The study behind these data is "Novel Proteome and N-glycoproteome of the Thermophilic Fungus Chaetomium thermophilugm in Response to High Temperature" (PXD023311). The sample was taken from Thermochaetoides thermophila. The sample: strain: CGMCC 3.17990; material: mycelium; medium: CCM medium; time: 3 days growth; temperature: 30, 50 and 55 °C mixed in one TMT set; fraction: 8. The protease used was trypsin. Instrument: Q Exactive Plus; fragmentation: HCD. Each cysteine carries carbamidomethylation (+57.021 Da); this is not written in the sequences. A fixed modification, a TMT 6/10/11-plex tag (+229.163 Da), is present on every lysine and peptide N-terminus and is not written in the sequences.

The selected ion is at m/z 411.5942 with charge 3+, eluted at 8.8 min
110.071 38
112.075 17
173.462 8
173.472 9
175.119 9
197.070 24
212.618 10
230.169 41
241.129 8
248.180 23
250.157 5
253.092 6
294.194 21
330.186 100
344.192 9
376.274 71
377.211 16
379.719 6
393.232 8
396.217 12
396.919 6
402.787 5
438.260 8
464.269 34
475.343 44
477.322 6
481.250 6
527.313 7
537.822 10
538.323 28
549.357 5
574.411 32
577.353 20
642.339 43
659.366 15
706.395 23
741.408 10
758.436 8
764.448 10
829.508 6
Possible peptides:
1. RGTDVVK: 90%
Bonds covered: 3 of 6
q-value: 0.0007
Source protein: L-lactate dehydrogenase (cytochrome) (CTHT_0003700, G0RZP5)
Location: 448-454
Organism: Chaetomium thermophilum
Measured neutral mass: 1231.761 Da
Residues the ladder does not order: R1-D4
Explained peaks: 230.169: tag ion; 330.186: b4^2+; 376.274: y1; 379.719: b5^2+; 475.343: y2; 527.313: b3-NH3; 574.411: y3; 642.339: b4-NH3; 659.366: b4; 741.408: b5-NH3; 758.436: b5